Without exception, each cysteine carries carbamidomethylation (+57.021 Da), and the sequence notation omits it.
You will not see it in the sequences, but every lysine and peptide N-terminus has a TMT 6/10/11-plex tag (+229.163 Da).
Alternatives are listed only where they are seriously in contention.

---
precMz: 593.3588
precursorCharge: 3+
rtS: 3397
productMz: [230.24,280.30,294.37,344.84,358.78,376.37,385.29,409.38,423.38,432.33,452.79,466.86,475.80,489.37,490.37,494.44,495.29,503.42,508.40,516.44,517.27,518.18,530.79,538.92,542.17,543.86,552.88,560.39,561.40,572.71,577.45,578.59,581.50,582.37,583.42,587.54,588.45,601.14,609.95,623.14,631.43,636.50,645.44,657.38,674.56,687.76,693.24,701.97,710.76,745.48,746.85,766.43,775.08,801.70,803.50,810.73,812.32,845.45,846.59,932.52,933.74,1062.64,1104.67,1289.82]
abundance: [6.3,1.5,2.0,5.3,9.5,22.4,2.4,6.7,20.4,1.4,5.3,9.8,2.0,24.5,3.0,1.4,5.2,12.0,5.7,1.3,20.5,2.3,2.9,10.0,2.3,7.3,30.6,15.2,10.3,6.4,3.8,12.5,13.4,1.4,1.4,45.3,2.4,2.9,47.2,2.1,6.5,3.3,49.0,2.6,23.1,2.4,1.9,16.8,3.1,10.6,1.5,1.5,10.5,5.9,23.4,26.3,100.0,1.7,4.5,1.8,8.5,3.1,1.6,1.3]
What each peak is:
m/z 376.37: y1
m/z 489.37: y2
m/z 560.39: y3
m/z 674.56: y4
m/z 745.48: y5
m/z 846.59: y6
m/z 933.74: y7
m/z 1062.64: y8
m/z 358.78: b2++
m/z 423.38: b3++
m/z 466.86: b4++
m/z 517.27: b5++
m/z 1104.67: b6
m/z 552.88: b6++
m/z 609.95: b7++
m/z 1289.82: b8
m/z 645.44: b8++
m/z 701.97: b9++
m/z 508.40: b5-H2O++
m/z 543.86: b6-H2O++
m/z 601.14: b7-H2O++
m/z 636.50: b8-H2O++
m/z 490.37: y2 iso1
Proposed peptides:
1. KEESTANALK | high
Mods: only the fixed ones
Chemical formula: C69[13C]12H139N16[15N]3O24
Precursor mass error: -0.5 ppm
Matched intensity: 49%
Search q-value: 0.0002
Source protein: Small subunit ribosomal protein S14e (PAPYR_1246, A0ABQ9YMN4)
Residues: 18-27
Taxon: Paratrimastix pyriformis

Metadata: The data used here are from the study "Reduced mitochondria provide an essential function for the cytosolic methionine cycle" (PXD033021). Derived from Paratrimastix pyriformis. Conditions of this sample: material: cells; tmt channels: differential centrifugation subcellular fractions (LOPIT). Proteins were digested with trypsin. Spectra were acquired by CID fragmentation; the instrument was Orbitrap Fusion. Expect fragment mass errors of up to 0.5 m/z.